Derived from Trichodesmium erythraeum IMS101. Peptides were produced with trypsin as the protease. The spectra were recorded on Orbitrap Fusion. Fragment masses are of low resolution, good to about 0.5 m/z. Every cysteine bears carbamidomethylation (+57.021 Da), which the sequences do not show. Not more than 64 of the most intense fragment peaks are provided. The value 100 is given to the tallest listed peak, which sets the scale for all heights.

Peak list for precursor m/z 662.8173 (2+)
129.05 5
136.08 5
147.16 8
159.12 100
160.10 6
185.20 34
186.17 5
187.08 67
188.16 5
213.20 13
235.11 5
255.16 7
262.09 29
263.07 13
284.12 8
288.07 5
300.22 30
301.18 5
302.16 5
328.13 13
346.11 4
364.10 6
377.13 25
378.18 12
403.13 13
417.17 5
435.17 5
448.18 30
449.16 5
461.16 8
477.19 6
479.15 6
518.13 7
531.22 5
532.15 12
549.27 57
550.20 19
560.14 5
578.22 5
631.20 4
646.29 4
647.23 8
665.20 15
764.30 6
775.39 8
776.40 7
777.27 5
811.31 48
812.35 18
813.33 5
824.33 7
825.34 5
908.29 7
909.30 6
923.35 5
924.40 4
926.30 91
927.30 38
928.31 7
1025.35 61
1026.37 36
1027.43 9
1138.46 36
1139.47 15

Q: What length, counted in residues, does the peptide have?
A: The peptide has 12 residues.

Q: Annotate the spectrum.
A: y1 +K (147.16), y2 +D (262.09), y3 +D (377.13), y4 +A (448.18), y5 +T (549.27), y7 +FD (811.31), y8 +D (926.30), y9 +V (1025.35), y10 +I (1138.46), b2 +SV (187.08), b3 +I (300.22), b7 (776.40), y1-H2O (129.05), y5-H2O (531.22), y5-NH3 (532.15), y6-H2O (646.29), y6-NH3 (647.23), y8-H2O (908.29), a2 (159.12), y4+i (449.16), y5+i (550.20), y7+i (812.35), y8+i (927.30), y9+i (1026.37), y10+i (1139.47)

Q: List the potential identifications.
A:
1) SVIVDFDTADDK	99%

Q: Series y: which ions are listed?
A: y1, y2, y3, y4, y5, y7, y8, y9 and y10.

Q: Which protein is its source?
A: Hemolysin-type calcium-binding region (Tery_1355, Q116A6), residues 513 to 524.

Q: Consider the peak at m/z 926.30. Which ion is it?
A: The m/z 926.30 peak is y8, meaning the last 8 residues (DFDTADDK), charge 1+.